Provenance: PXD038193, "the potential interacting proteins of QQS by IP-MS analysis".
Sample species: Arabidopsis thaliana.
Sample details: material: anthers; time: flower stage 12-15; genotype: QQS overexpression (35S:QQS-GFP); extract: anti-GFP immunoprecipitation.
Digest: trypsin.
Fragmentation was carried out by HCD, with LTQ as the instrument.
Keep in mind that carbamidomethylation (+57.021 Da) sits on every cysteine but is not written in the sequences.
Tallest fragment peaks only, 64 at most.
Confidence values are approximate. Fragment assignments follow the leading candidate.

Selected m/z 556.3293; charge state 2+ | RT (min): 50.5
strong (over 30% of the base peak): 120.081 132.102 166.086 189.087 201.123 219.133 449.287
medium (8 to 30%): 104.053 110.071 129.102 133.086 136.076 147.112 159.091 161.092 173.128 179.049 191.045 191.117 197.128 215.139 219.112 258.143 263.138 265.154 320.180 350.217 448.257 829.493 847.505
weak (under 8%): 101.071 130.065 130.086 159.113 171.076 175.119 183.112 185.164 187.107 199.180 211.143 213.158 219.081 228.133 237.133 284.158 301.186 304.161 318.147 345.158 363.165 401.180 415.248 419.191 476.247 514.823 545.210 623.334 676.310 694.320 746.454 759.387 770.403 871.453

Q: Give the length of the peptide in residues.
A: 10 residues.

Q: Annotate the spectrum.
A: 166.086 = y(1), 265.154 = y(2), 213.158 = b(2), 350.217 = b(3), 449.287 = b(4), 746.454 = b(7), 847.505 = b(8), 829.493 = b(8)-H2O, 415.248 = b(8)-H2O^2, 185.164 = a(2), 284.158 = int(VPS), 110.071 = imm. H, 120.081 = imm. F

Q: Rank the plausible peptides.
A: LVHVPSLTVF 0.99